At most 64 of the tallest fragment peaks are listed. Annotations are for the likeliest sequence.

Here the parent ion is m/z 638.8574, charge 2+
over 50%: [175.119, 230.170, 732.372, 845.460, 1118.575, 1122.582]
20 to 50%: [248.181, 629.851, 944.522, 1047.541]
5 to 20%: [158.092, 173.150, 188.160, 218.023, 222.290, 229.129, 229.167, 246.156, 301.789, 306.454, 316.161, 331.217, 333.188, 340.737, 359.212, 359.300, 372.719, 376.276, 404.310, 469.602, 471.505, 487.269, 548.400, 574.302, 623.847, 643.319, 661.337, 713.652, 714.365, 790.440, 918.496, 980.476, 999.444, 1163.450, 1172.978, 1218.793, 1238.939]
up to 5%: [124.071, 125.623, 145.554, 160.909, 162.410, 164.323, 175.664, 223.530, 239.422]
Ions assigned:
ion	m/z
y1 +R	175.119
y2 +A	246.156
y3 +S	333.188
y8	790.440
y9 +Q	918.496
b1 +(tmt)-E	359.212
b2 +Q	487.269
b3 +S	574.302
b4 +S	661.337
b5 +A	732.372
b6 +I	845.460
b7 +V	944.522
y1-NH3	158.092
y2-NH3	229.129
y3-NH3	316.161
b4-H2O	643.319
b5-H2O	714.365
a1	331.217
precursor-H2O²⁺	629.851
tag ion	230.170
Call: (tmt)-EQSSAIVSAR - 99%
Modified residues: a TMT 6/10/11-plex tag on the N-terminus
Formula: C50[13C]4H94N15[15N]O19
Monoisotopic mass: 1275.6986 Da
Mass error: +1.3 ppm
Bond coverage: 9 of 9
Protein's organism: Homo sapiens
Measured neutral mass: 1275.700 Da
Cleavage: one end was not made by the enzyme

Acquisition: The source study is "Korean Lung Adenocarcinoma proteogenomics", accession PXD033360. The sample under study is from Homo sapiens. Conditions of this sample: material: lung tissue; clinical group: never-smoker lung adenocarcinoma without EGFR or ALK alteration; extract: tryptic peptides, high-pH reversed-phase fraction, global proteome; fraction: 20. The peptides result from digestion with trypsin. For these measurements the instrument was Q Exactive and fragmentation was done by HCD.